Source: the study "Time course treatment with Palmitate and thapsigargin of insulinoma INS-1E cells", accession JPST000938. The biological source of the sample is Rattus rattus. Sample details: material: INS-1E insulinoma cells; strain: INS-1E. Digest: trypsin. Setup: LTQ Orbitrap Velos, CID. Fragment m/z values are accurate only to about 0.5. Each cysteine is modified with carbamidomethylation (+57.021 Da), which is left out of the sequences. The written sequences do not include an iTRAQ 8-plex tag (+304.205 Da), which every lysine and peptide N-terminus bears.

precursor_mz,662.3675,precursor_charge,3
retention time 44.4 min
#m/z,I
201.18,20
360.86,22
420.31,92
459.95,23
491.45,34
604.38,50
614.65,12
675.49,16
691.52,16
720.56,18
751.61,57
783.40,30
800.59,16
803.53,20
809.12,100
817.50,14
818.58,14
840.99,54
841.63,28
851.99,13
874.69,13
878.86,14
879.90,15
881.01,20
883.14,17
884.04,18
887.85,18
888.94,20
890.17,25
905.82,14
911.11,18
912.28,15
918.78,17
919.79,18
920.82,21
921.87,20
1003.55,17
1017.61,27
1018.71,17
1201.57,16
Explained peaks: y(3) +LKR 720.56 | y(3) 2+ 360.86 | y(9) 2+ 691.52 | y(11) 2+ +AI 783.40 | b(1) +D 420.31 | b(2) +A 491.45 | b(3) +I 604.38 | b(4) +A 675.49 | b(5) +Q 803.53 | b(6) +A 874.69 | b(7) +E 1003.55 | y(4)-H2O 817.50 | y(4)-NH3 818.58
Match: DAIAQAEM(+15.99)DLKR - confident
Modified residues: oxidation on M8; Elemental formula: C70[13C]14H145N23[15N]2O27S; Theoretical neutral mass: 1984.0873 Da; Precursor error: -3.3 ppm; Explained intensity: 35%; Cleavages seen: 8 of 11; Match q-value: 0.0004; Stretches of unproven order: M8-D9, L10-R12